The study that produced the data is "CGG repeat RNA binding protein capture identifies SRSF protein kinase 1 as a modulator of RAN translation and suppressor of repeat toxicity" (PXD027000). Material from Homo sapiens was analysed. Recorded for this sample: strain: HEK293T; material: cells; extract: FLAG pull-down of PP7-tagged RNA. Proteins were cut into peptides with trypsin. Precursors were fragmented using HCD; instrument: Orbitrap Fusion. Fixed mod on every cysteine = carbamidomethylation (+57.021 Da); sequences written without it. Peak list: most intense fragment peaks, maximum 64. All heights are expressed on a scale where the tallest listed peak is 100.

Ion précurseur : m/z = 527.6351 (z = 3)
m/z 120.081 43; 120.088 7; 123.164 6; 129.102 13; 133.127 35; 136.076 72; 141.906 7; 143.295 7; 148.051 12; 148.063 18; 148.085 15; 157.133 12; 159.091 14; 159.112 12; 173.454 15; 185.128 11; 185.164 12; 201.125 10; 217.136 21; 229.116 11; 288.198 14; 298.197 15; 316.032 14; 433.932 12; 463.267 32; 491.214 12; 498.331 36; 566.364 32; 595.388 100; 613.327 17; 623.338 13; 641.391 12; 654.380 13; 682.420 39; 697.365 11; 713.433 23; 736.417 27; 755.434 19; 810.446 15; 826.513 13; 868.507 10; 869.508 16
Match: LK[Label:2H(4)]DLFDYSPPLHK[Label:2H(4)]
Chance of being right: 0.75
Neutral mass: 1579.883 Da
Ions assigned:
mz,ion
288.198,y2
498.331,y4
595.388,y5
298.197,y5++
682.420,y6
736.417,b6
133.127,y1-H2O
491.214,internal DLFD
120.081,imm. F
136.076,imm. Y